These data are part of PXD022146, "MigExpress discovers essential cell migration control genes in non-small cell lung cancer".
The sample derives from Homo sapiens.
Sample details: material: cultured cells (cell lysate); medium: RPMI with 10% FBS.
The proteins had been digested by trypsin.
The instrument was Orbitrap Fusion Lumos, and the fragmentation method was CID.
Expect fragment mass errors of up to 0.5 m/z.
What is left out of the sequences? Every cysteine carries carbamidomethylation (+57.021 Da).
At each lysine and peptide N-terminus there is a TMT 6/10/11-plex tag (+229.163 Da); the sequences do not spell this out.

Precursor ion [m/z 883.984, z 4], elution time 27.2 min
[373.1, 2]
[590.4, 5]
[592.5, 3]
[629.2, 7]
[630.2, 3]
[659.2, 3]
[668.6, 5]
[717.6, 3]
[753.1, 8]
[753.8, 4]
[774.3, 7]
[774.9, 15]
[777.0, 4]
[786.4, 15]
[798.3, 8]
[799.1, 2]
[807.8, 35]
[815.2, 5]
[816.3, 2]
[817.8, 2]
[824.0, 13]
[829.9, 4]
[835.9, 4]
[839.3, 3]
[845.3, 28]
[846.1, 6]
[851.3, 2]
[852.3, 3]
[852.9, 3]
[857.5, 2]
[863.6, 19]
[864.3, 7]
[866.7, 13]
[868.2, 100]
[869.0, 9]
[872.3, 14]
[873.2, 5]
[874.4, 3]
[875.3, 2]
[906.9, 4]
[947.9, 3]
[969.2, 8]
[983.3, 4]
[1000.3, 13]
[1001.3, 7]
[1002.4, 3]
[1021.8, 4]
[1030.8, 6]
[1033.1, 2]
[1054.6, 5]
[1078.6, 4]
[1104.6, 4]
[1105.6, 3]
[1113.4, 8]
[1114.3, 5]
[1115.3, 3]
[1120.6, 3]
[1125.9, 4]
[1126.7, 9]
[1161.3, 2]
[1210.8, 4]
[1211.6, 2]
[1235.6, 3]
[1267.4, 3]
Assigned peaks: y(3) +PTR at 373.1; y(6) +GQA at 629.2; y(8) +GE at 815.2; y(9) +G at 872.3; y(10) +Q at 1000.3; y(11) +L at 1113.4; b(6) at 1054.6; b(16)+++ at 807.8; b(17)+++ +L at 845.3; b(21)+++ at 969.2; y(8)-NH3 at 798.3; y(6) iso1 at 630.2; y(8)-NH3 iso1 at 799.1; y(8) iso1 at 816.3; y(9) iso1 at 873.2; y(10) iso1 at 1001.3; y(11) iso1 at 1114.3
ID: AGIPKEEVKEAYM[Oxidation]GNVLQGGEGQAPTR
Confidence in the match: 0.99
Other contenders: none in contention
Mods: oxidation on M13
Calculated mass: 3531.8964 Da
Bonds covered: 7 of 26
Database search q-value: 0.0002
From protein: Acetyl-CoA acetyltransferase, mitochondrial (ACAT1, P24752)
Measured neutral mass: 3531.907 Da
Order taken from the database: A1-E6, E7-V16, G20-E21, G22-A24, P25-R27